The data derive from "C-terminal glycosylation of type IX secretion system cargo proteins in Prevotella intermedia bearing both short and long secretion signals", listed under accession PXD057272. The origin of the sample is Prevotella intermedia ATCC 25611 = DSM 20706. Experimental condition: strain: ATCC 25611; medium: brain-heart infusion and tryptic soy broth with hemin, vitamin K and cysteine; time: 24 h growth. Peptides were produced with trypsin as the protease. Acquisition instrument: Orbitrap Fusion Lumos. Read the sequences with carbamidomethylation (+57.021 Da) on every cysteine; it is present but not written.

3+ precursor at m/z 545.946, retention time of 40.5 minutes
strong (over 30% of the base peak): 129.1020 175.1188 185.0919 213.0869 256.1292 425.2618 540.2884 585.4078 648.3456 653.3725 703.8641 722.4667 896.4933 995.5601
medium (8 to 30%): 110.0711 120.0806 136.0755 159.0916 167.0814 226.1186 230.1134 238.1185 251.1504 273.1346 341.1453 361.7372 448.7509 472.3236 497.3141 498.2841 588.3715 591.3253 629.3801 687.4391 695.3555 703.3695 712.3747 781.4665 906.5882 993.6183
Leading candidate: (+26)-DAQNWVDKIDHLR (prob. 85%)
Modified residues: an acetaldehyde adduct on the N-terminus
Calculated mass: 1634.8165 Da
Matched intensity: 59%
Neutral mass: 1634.816 Da
Annotated peaks:
  110.0711 imm(H)
  159.0916 imm(W)
  175.1188 y1+
  185.0919 a2+
  213.0869 b2+
  251.1504 HL internal
  341.1453 b3+
  425.2618 y3+
  448.7509 y7++
  498.2841 y8++
  540.2884 y4+
  591.3253 y9++
  648.3456 y10++
  653.3725 y5+
  703.3695 y11-H2O++
  703.8641 y11-NH3++
  712.3747 y11++
  781.4665 y6+
  896.4933 y7+
  995.5601 y8+